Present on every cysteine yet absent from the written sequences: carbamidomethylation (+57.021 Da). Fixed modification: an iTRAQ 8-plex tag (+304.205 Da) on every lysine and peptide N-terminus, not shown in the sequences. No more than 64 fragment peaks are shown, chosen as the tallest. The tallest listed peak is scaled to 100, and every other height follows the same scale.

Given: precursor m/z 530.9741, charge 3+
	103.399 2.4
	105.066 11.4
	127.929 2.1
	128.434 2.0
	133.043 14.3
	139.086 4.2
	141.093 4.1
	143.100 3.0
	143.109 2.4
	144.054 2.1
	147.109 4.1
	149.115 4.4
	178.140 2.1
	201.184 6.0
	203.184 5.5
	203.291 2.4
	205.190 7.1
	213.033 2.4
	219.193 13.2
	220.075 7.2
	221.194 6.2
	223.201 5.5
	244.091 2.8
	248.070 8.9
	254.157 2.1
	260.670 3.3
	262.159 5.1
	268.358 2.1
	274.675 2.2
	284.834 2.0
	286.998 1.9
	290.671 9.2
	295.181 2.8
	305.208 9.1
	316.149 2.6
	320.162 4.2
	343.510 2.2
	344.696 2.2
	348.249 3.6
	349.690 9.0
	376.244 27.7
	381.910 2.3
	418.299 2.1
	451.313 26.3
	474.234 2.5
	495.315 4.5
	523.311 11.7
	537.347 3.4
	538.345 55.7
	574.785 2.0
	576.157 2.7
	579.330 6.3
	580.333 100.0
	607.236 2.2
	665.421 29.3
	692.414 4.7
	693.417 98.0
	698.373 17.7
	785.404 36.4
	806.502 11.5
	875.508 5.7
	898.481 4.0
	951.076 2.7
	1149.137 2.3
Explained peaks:
451.313  y1
538.345  y2
698.373  y3
349.690  y3(2+)
785.404  y4
898.481  y5
376.244  b1
523.311  b2
580.333  b3
693.417  b4
806.502  b5
260.670  y2-H2O(2+)
348.249  a1
495.315  a2
665.421  a4
474.234  internal LISC
133.043  imm(C(cam))
305.208  cleaved tag
Best hit: AFGLISCSK [high]
PTMs: only the fixed ones
Molecular formula: C57[13C]14H119N17[15N]2O19S
Error: -3.5 ppm
Bonds covered: 8 of 8
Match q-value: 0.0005
Taxon: Phaeodactylum tricornutum
Precursor neutral mass: 1589.900 Da
Order taken from the database: none

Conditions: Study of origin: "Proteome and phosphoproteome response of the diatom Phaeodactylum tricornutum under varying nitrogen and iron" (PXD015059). The specimen is from Phaeodactylum tricornutum. Sample details: material: cells. Proteolysis: trypsin. Instrument of acquisition: LTQ Orbitrap Velos.